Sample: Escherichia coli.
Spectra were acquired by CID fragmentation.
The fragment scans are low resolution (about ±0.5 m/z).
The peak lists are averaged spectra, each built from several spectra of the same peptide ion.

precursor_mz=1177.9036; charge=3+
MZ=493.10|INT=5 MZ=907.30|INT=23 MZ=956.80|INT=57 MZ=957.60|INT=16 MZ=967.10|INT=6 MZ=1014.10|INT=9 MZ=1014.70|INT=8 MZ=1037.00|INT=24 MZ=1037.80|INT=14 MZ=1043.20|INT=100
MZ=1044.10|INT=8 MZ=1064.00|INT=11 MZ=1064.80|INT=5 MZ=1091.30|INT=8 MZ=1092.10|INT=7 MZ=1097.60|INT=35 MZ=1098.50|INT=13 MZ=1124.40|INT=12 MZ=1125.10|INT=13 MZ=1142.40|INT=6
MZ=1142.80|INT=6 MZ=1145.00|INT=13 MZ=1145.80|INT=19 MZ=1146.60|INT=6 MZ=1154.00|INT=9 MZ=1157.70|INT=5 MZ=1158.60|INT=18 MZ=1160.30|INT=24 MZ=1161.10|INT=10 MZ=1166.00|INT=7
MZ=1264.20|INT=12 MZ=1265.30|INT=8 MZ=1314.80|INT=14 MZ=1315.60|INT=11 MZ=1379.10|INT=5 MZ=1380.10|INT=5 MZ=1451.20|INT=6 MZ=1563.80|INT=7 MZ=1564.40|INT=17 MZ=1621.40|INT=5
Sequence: EIYPNGTETHTYVDVPGLSTMLEGASRPGHFR [0.90]
Molecular formula: C155H235N43O50S; Monoisotopic mass: 3530.6889 Da; Bond coverage: 12 of 31; Protein: Pantothenate synthetase (panC, P31663); Location: 97-128; Order not fixed by the main ion series: E1-I2, P4-T7, T11-Y12, P16-M21, L22-E23, G24-R32
Ions assigned:
MZ=493.10|INT=5[y9++] MZ=907.30|INT=23[y17++] MZ=956.80|INT=57[y18++] MZ=957.60|INT=16[n/a] MZ=967.10|INT=6[n/a] MZ=1014.10|INT=9[y19++] MZ=1014.70|INT=8[n/a] MZ=1037.00|INT=24[n/a] MZ=1037.80|INT=14[n/a] MZ=1043.20|INT=100[y29+++]
MZ=1044.10|INT=8[n/a] MZ=1064.00|INT=11[y20++] MZ=1064.80|INT=5[n/a] MZ=1091.30|INT=8[n/a] MZ=1092.10|INT=7[n/a] MZ=1097.60|INT=35[y30+++] MZ=1098.50|INT=13[n/a] MZ=1124.40|INT=12[b10-H2O+] MZ=1125.10|INT=13[n/a] MZ=1142.40|INT=6[b10+]
MZ=1142.80|INT=6[n/a] MZ=1145.00|INT=13[n/a] MZ=1145.80|INT=19[n/a] MZ=1146.60|INT=6[n/a] MZ=1154.00|INT=9[b21++] MZ=1157.70|INT=5[n/a] MZ=1158.60|INT=18[n/a] MZ=1160.30|INT=24[n/a] MZ=1161.10|INT=10[n/a] MZ=1166.00|INT=7[n/a]
MZ=1264.20|INT=12[y23++] MZ=1265.30|INT=8[n/a] MZ=1314.80|INT=14[y24++] MZ=1315.60|INT=11[n/a] MZ=1379.10|INT=5[y25++] MZ=1380.10|INT=5[n/a] MZ=1451.20|INT=6[b27-H2O++] MZ=1563.80|INT=7[y29++] MZ=1564.40|INT=17[n/a] MZ=1621.40|INT=5[n/a]